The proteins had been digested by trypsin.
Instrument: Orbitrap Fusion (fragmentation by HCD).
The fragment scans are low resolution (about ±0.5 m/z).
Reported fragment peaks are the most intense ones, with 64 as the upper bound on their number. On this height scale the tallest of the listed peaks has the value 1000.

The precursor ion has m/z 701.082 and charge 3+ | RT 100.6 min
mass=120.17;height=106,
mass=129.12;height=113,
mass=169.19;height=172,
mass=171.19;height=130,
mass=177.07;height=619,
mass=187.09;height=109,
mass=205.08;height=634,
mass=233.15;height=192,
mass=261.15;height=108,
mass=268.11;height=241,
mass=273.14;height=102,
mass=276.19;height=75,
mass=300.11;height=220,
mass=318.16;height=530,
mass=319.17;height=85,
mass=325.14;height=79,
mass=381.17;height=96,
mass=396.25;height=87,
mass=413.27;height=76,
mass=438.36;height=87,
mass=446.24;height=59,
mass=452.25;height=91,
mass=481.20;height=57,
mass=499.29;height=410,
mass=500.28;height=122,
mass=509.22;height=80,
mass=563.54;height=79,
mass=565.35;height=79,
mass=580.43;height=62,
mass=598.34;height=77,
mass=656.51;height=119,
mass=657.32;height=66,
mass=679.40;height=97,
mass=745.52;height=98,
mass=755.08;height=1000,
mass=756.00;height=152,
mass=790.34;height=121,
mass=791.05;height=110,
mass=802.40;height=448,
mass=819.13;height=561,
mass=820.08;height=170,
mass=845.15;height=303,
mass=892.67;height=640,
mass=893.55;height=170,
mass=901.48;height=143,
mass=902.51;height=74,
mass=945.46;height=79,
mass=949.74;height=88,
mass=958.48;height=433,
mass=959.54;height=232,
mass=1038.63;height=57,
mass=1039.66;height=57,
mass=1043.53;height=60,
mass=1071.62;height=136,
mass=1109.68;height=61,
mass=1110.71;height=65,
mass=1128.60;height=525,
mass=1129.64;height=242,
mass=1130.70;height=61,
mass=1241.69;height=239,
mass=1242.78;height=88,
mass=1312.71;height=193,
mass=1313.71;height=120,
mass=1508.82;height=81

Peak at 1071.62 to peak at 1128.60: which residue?
With a residue mass of 57.02, glycine (G) matches the gap of 56.98.

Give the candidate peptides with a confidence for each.
  GFLFGAPVALGLGVGFVPVRK: confident

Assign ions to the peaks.
- immonium F, 120.17
- y1-H2O, 129.12
- a2, 177.07
- b2-H2O, 187.09
- b2, 205.08
- b4^2, 233.15
- b3-H2O, 300.11
- b3, 318.16
- y13^3, 438.36
- y4-H2O, 481.20
- y4, 499.29
- y4 M+1, 500.28
- b12-H2O^2, 563.54
- y5-H2O, 580.43
- y5, 598.34
- y6, 745.52
- y15^2, 755.08
- y16^2, 790.34
- y7, 802.40
- y17^2, 819.13
- y18^2, 892.67
- y8, 901.48
- y8 M+1, 902.51
- a10, 945.46
- y9, 958.48
- y9 M+1, 959.54
- y10, 1071.62
- y11, 1128.60
- y11 M+1, 1129.64
- y12, 1241.69
- y12 M+1, 1242.78
- y13, 1312.71
- y13 M+1, 1313.71
- y15, 1508.82

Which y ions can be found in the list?
y4, y5, y6, y7, y8, y9, y10, y11, y12, y13, y15, y16, y17 and y18.